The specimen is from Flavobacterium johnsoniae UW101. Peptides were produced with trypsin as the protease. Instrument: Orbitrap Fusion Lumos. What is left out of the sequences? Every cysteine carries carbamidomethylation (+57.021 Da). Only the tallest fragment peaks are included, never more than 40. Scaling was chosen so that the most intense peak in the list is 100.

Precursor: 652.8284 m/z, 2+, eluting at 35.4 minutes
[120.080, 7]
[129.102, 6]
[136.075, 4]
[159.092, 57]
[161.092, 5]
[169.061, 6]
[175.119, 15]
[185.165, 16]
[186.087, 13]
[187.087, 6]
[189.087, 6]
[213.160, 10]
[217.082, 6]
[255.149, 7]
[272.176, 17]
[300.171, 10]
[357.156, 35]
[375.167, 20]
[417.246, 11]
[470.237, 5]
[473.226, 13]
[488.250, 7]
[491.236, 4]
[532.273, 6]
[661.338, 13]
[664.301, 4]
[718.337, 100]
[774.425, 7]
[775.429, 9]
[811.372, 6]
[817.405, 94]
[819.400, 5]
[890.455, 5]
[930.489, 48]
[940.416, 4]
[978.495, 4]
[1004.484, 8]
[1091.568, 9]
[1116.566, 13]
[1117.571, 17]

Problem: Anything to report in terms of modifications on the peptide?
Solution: None.

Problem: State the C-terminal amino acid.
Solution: Residue: arginine (R).

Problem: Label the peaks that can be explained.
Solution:
ion	m/z
y1	175.12
y3	417.25
y4	532.27
y6	718.34
y7	817.41
y8	930.49
y9	1116.57
b2	189.09
b3	375.17
b4	488.25
b3-H2O	357.16
b4-H2O	470.24
a2	161.09
int(LV-CO)	185.17
int(LV)	213.16
int(WL-CO)	272.18
int(WL)	300.17
W immonium	159.09
y9 isotope	1117.57

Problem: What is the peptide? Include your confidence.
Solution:
#1 STWLVGEDIER (very high)

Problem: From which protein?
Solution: Peptidase family M4, thermolysin (Fjoh_0886, A5FLJ5), residues 445 to 455.

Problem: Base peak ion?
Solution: That peak, m/z 718.337, is y6: the last 6 residues (GEDIER), charge 1+.